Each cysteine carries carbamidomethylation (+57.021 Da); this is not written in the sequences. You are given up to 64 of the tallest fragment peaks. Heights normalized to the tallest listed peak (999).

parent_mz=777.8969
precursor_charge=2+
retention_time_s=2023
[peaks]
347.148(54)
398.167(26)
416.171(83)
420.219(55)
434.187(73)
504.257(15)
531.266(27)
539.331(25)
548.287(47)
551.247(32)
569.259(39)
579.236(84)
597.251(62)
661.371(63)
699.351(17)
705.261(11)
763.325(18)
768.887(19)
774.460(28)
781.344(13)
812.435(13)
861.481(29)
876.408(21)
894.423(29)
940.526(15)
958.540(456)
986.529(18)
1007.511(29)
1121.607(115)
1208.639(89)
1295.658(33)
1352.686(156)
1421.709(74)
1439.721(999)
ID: LYAKGQLPDYSDGK (low, 60%)
Peak labels: a9 at 958.540, b6 at 661.371, y5 at 569.259, y5-H2O at 551.247, y8 at 894.423, b7 at 774.460, y8-H2O at 876.408, parent-H2O++ at 768.887, y7-H2O at 763.325, b9 at 986.529, y7 at 781.344

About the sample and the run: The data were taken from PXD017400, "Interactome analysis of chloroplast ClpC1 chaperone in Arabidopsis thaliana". Taxonomy: Arabidopsis thaliana. In vivo substrate trapping of the chloroplast chaperone CLPC1 in Arabidopsis thaliana. Rosette leaf extracts from plants expressing STREPII-tagged CLPC1 wild type or a Walker B trap mutant were affinity purified and analysed by gel-slice LC-MS/MS to find enriched interactors. Conditions of this sample: material: rosette leaf, StrepTactin affinity eluate. Proteins were digested with trypsin. The measurements were made on Q Exactive.